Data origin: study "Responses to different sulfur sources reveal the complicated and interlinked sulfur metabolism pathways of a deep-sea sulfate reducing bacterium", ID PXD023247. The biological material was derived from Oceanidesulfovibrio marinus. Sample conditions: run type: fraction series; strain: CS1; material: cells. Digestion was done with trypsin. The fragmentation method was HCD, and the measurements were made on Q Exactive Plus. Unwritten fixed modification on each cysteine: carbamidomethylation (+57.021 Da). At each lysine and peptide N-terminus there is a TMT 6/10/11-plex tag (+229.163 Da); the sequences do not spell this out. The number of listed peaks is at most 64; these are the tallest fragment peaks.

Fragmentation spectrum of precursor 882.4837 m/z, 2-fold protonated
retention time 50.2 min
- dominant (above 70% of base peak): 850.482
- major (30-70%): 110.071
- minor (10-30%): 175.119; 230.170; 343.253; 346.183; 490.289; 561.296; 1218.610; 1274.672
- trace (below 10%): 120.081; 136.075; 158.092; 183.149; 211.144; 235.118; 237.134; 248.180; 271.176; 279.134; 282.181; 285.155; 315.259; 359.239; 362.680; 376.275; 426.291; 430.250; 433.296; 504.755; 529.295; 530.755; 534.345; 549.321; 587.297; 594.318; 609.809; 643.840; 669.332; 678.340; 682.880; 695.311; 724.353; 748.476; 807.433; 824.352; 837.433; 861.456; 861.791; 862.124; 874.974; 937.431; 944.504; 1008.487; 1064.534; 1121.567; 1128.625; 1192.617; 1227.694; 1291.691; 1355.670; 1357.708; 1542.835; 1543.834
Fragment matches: 175.12 (y1 +R), 359.24 (y3 +AL), 807.43 (y7), 1064.53 (y10 +GAE), 1274.67 (y12 +PI), 343.25 (b1 +L), 490.29 (b2 +M(ox)), 158.09 (y1-NH3), 271.18 (y2-NH3), 1357.71 (y13-CH4SO), 426.29 (b2-CH4SO), 315.26 (a1), 850.48 (p-CH4SO++), 120.08 (imm F), 230.17 (cleaved tag)
Potential peptides:
  LM(ox)PIGAETFAEALR 75%
  another sequence or form 25%
Neutral mass: 1762.953 Da